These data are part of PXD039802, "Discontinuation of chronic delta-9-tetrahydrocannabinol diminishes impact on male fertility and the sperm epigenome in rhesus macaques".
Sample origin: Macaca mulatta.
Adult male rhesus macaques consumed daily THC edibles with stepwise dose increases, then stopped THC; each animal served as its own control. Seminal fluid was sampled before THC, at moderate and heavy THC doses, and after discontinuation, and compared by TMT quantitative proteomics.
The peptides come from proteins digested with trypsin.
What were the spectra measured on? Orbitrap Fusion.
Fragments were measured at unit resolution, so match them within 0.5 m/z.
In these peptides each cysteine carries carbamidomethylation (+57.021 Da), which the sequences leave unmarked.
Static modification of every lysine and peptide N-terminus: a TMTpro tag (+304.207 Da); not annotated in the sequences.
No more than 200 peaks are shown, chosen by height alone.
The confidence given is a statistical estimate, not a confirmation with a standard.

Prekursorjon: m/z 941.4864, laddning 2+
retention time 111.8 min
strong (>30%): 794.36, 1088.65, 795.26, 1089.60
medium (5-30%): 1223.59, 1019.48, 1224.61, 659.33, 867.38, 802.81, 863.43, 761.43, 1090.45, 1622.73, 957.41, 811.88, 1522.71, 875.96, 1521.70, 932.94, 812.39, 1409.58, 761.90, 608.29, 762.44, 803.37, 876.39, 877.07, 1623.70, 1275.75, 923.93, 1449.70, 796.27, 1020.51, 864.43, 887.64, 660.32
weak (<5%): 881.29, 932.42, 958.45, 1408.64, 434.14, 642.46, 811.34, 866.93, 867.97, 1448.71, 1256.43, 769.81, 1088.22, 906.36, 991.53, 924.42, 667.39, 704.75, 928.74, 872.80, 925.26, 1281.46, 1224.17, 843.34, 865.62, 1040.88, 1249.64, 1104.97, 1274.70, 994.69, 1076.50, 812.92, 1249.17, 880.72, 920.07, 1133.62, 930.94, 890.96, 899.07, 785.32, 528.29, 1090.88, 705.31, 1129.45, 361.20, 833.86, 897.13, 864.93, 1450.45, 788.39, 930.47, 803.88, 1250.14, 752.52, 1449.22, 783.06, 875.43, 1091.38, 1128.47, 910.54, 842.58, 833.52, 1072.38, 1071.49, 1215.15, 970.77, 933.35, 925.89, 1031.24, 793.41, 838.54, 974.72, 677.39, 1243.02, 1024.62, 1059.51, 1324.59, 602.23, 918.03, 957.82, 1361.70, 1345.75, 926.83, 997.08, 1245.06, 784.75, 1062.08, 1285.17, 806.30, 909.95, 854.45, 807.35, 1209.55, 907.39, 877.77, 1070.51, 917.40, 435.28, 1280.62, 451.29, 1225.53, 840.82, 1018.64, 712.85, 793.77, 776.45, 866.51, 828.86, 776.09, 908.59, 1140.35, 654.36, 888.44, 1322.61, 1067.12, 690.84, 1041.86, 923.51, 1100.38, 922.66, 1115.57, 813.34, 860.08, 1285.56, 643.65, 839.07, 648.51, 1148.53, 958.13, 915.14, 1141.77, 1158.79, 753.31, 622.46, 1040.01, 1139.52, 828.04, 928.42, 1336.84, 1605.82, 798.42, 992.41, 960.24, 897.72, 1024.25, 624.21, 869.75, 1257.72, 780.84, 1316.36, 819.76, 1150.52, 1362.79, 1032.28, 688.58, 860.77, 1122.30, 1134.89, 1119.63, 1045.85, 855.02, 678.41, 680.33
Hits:
1. ESSWPQGFGQLTQL (prob. 99%)
Mods: only the fixed ones
Chemical formula: C79[13C]7H129N19[15N]2O26
Precursor error: -0.6 ppm
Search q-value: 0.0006
Peak labels:
y3: 361.20
y5: 602.23
y6: 659.33
y10: 1088.65
y11: 1274.70
y12: 1361.70
y13: 1448.71
b1: 434.14
b3: 608.29
b4: 794.36
b6: 1019.48
b7: 1076.50
b8: 1223.59
b10: 1408.64
b11: 1521.70
b12: 1622.73
y7-H2O: 788.39
y10-NH3: 1071.49
b7-NH3: 1059.51
y8 or a5: 863.43
b1 13C: 435.28
y6 13C: 660.32
b4 13C: 795.26
b6 13C: 1020.51
y10 13C: 1089.60
y12 13C: 1362.79
b11 13C: 1522.71
b12 13C: 1623.70